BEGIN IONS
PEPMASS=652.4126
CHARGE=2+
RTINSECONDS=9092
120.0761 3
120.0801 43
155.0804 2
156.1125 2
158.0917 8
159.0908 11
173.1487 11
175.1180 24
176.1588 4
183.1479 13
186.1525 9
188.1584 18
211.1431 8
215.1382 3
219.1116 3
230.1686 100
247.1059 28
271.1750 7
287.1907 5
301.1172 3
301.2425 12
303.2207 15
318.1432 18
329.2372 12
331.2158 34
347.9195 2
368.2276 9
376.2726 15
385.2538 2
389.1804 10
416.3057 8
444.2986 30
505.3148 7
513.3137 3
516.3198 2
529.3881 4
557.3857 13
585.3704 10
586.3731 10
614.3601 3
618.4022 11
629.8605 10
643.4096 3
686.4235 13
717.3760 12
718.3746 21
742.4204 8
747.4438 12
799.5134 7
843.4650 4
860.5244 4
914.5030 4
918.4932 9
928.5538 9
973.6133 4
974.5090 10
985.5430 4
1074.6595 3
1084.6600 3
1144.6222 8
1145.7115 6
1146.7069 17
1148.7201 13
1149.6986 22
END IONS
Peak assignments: 376.2726 is y1 +K[TMT6plex] | 505.3148 is y2 +E | 618.4022 is y3 +L | 747.4438 is y4 +E | 860.5244 is y5 +L | 973.6133 is y6 +L | 331.2158 is b1 +[TMT6plex]-T | 444.2986 is b2 +L | 557.3857 is b3 +L | 686.4235 is b4 +E | 799.5134 is b5 +L | 928.5538 is b6 +E | 303.2207 is a1 | 416.3057 is a2 | 529.3881 is a3 | 643.4096 is prec-H2O(2+) | 230.1686 is cleaved tag
Match: [TMT6plex]-TLLELEK[TMT6plex]
Est. probability: 99%
Next best: none in contention
Mods: a TMT 6/10/11-plex tag on the N-terminus and a TMT 6/10/11-plex tag on K7
Formula: C54[13C]8H108N10[15N]2O17
Matched intensity: 39%
Cleavages seen: 6 of 6
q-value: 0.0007
Measured neutral mass: 1302.811 Da
Residues the ladder does not order: none

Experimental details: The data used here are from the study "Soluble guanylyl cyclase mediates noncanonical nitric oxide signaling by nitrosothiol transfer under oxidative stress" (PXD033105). Species listed for the study: Mus musculus and Rattus norvegicus. Enzymatic digestion was performed using trypsin. Source instrument: Q Exactive HF.